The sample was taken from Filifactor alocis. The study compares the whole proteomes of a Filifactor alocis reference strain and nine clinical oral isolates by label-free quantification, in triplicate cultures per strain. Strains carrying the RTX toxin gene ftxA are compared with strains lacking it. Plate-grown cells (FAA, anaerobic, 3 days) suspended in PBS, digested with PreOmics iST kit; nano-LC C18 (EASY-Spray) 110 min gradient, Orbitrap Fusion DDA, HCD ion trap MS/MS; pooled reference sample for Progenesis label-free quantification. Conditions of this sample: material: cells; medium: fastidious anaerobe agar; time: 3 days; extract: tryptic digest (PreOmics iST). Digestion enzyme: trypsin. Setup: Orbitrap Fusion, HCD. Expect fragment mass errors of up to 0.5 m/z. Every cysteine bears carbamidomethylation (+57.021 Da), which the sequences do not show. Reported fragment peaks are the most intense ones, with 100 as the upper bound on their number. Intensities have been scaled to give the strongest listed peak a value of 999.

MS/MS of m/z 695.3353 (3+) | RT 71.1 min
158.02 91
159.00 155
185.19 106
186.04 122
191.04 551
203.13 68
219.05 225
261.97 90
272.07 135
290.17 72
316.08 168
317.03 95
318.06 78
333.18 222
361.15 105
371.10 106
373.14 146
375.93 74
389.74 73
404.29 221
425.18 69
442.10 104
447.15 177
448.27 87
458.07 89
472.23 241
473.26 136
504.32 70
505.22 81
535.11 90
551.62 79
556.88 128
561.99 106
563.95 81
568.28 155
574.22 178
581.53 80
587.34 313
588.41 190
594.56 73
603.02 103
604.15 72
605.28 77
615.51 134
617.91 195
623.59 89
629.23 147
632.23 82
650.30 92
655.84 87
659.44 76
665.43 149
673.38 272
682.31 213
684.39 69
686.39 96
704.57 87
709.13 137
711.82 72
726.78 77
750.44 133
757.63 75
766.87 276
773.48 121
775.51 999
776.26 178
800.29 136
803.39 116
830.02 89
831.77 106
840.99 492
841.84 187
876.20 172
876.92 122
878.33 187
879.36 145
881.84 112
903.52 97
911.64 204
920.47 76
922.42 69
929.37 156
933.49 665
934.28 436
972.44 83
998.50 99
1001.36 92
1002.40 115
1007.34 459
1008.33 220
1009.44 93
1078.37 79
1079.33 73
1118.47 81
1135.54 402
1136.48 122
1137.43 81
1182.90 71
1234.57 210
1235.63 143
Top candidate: AFNAMWEVKEQYDVTPR
P(correct): 99%
Close rivals: nothing close
PTMs: none
Formula: C94H138N24O28S
Theoretical neutral mass: 2082.9833 Da
Intensity explained: 45%
Organism: Filifactor alocis
Observed mass: 2082.984 Da
Fragment annotation:
* 775.51 = y(12)++
* 933.49 = y(15)++
* 191.04 = a(2)
* 840.99 = y(13)++
* 1007.34 = y(8) or y(16)++
* 1135.54 = y(9)
* 587.34 = y(5)
* 472.23 = y(4)
* 219.05 = b(2)
* 333.18 = b(3)
* 682.31 = y(11)++
* 1234.57 = y(10)
* 617.91 = y(10)++
* 878.33 = y(7)
* 316.08 = b(3)-NH3
* 159.00 = imm(W)
* 568.28 = y(9)++
* 373.14 = y(3)
* 1235.63 = y(10) M+1
* 272.07 = y(2)
* 750.44 = y(6)
* 1136.48 = y(9) M+1
* 876.92 = y(14)++
* 158.02 = y(1)-NH3
* 535.11 = b(5)
* 375.93 = y(6)++
* 504.32 = y(8)++